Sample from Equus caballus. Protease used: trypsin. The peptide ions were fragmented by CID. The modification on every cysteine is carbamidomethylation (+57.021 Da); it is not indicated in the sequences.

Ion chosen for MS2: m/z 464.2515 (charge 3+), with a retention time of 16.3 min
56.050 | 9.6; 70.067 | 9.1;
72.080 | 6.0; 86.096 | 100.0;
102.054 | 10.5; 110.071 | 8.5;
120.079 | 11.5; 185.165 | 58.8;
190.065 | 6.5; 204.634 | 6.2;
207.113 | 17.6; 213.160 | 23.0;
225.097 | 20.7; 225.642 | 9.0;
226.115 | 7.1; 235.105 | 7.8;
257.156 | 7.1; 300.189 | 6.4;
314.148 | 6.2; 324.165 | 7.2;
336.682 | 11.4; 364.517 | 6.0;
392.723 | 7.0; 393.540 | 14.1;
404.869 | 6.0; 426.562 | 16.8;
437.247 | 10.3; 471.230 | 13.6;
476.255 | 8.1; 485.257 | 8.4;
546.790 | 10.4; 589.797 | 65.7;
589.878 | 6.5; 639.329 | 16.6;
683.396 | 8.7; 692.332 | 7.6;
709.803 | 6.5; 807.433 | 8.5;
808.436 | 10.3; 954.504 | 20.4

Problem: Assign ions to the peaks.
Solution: y3++ +FKR at 225.64, y6 +VEE at 807.43, y7 +F at 954.50, y9++ +SH at 589.80, y10++ +V at 639.33, b2 +LV at 213.16, b3 +S at 300.19, b4 +H at 437.25, b6 +FV at 683.40, b8++ +EE at 471.23, a2 at 185.17, internal SH at 225.10, internal VSH at 324.17, immonium V at 72.08, immonium L/I at 86.10, immonium E at 102.05, immonium H at 110.07, immonium F at 120.08

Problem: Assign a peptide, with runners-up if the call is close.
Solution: LVSHFVEEFKR (99%)

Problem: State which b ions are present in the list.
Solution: b2, b3, b4, b6 and b8.

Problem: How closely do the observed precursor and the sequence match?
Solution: Theoretical m/z 464.2541; mass error -5.6 ppm.

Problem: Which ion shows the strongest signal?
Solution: Assignment for m/z 86.096: immonium L/I, i.e. the immonium ion of leucine or isoleucine.

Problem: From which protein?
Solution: Heat shock 70 kDa protein 1-like (HSPA1L, A0A9L0QWJ4), residues 974 to 984.